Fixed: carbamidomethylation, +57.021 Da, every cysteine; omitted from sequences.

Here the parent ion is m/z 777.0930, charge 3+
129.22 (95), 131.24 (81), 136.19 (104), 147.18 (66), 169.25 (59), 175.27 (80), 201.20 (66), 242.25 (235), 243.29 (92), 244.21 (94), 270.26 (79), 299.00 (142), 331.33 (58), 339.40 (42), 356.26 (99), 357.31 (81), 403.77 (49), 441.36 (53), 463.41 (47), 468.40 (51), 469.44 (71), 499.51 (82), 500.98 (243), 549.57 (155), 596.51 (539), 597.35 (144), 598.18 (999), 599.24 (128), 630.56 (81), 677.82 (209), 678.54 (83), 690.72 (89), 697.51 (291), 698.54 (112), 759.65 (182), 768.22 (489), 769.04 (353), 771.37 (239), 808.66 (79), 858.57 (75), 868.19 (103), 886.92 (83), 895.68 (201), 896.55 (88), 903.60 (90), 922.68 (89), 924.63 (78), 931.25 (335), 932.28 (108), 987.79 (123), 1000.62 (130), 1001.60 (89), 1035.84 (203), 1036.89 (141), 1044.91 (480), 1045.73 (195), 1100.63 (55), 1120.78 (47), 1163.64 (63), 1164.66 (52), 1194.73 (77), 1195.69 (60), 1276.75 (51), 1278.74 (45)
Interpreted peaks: 129.22 y1-H2O+, 147.18 y1+, 242.25 b2+, 299.00 y5++, 356.26 b3+, 441.36 a4+, 469.44 b4+, 499.51 y4+, 596.51 y5+, 697.51 y6+, 698.54 y6+ isotope, 771.37 prec-H2O+++, 895.68 y16++, 924.63 y8+, 931.25 y17++, 987.79 y18++, 1035.84 y19-H2O++ or y9-H2O+, 1044.91 y19++, 1163.64 b11+, 1164.66 b11+ isotope, 1276.75 b12+
What it could be:
  LQNLAGQHSDVLENLTPPVRK	firm
Modifications: none | Formula: C101H169N31O32 | Theoretical neutral mass: 2328.2550 Da | Intensity explained: 39% | Cleavages seen: 11 of 20 | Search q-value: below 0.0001

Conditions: Origin (species): Arabidopsis thaliana. Anti-GFP or anti-MYC trap immunoprecipitation from 10-day-old seedlings in modified RIPA buffer; single SDS-PAGE gel slice, in-gel trypsin/LysC digestion; nanoLC C18 100-min gradient on Orbitrap Fusion, HCD MS/MS in ion trap. The sample: material: seedlings; time: 10 days old. Peptides were generated by digestion with trypsin. Instrument | Orbitrap Fusion. Low-resolution MS/MS; allow 0.5 m/z on fragment masses.